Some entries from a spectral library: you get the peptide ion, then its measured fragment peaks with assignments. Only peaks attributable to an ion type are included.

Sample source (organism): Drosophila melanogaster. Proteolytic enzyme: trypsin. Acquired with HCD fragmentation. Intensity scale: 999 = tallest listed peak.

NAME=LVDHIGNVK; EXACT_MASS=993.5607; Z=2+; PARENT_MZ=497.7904
No. | mass/charge | RelativeIntensity | Ion
----- | ----- | ----- | -----
1 | 110.072 | 192 | H immonium
2 | 129.103 | 489 | y1-H2O
3 | 130.087 | 279 | y1-NH3
4 | 147.113 | 437 | y1
5 | 185.166 | 999 | a2
6 | 213.161 | 205 | b2
7 | 225.099 | 81 | DH-CO internal
8 | 246.182 | 88 | y2
9 | 251.152 | 70 | HI internal
10 | 253.094 | 246 | DH internal
11 | 285.157 | 42 | IGN internal
12 | 328.187 | 66 | b3
13 | 334.199 | 194 | y6++
14 | 352.163 | 62 | VDH internal
15 | 366.178 | 122 | DHI internal
16 | 382.707 | 57 | y7-H2O++
17 | 384.225 | 46 | IGNV internal
18 | 391.713 | 234 | y7++
19 | 417.247 | 502 | y4
20 | 422.217 | 50 | HIGN internal
21 | 432.242 | 49 | y8-H2O++
22 | 437.253 | 118 | a4
23 | 441.248 | 174 | y8++
24 | 465.248 | 202 | b4
25 | 530.332 | 443 | y5
26 | 550.337 | 56 | a5
27 | 578.332 | 132 | b5
28 | 635.354 | 48 | b6
29 | 667.392 | 361 | y6
30 | 749.398 | 248 | b7
31 | 764.409 | 66 | y7-H2O
32 | 765.395 | 57 | y7-NH3
33 | 782.419 | 914 | y7
34 | 848.466 | 106 | b8
35 | 881.491 | 160 | y8
//
Certainty: confident, 99%